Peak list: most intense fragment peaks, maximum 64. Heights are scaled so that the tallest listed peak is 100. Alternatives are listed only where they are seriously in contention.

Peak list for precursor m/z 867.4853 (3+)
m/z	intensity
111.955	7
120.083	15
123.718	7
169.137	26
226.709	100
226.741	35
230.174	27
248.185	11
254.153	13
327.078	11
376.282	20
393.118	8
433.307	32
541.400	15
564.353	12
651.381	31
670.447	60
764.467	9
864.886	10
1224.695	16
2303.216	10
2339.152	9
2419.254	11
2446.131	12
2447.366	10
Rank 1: (tmt)-VVIEPPSGSEPVGLDMISMGK(tmt) - 90%
Molecular formula: C109[13C]8H196N24[15N]2O35S2
Precursor mass error: +12.8 ppm
Intensity explained: 45%
Bonds covered: 8 of 20
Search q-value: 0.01
Measured neutral mass: 2599.434 Da
What each peak is:
mz,ion
230.174,whole tag
254.153,internal PVG
376.282,y1
433.307,y2
541.400,b3
564.353,y3
651.381,y4
670.447,b4
764.467,y5
1224.695,b10

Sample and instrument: Organism of origin: Arabidopsis thaliana. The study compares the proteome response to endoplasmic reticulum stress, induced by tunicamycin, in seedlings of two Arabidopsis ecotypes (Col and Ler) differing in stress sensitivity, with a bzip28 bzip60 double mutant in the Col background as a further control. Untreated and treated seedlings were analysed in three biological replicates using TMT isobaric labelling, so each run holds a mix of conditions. Sample conditions: material: whole seedlings. The digesting enzyme was trypsin. Instrument: Q Exactive (fragmentation by HCD).